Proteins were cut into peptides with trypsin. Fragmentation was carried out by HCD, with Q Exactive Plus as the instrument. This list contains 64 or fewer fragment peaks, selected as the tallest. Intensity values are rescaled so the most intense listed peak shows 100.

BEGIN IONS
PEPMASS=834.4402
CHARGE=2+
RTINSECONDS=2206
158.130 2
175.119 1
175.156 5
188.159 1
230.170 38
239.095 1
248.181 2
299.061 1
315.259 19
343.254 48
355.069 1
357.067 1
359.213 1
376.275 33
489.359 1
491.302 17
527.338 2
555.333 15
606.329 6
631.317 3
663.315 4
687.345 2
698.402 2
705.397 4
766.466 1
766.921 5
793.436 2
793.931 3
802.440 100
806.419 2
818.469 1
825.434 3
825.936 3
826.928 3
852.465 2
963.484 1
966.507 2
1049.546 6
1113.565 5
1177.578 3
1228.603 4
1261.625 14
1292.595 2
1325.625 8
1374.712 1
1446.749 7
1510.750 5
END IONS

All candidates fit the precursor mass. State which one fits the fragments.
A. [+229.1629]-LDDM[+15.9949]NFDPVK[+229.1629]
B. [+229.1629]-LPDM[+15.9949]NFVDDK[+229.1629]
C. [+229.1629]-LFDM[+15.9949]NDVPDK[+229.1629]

Candidate B, [+229.1629]-LPDM[+15.9949]NFVDDK[+229.1629].

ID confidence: very high, 99%
Labelled peaks:
m/z 802.440: precursor-CH4SO^2+
m/z 343.254: b1
m/z 230.170: whole tag
m/z 376.275: y1
m/z 315.259: a1
m/z 491.302: y2
m/z 555.333: b3
m/z 1261.625: y9-CH4SO
m/z 1325.625: y9
m/z 606.329: y3
m/z 1049.546: y7-CH4SO
m/z 705.397: y4
m/z 663.315: y9^2+
m/z 1228.603: b9-CH4SO
m/z 825.936: precursor-H2O^2+ isotope
m/z 825.434: precursor-H2O^2+
m/z 631.317: y9-CH4SO^2+
m/z 1177.578: b8
m/z 852.465: y5
m/z 1292.595: b9
m/z 966.507: y6
m/z 527.338: a3
m/z 963.484: b6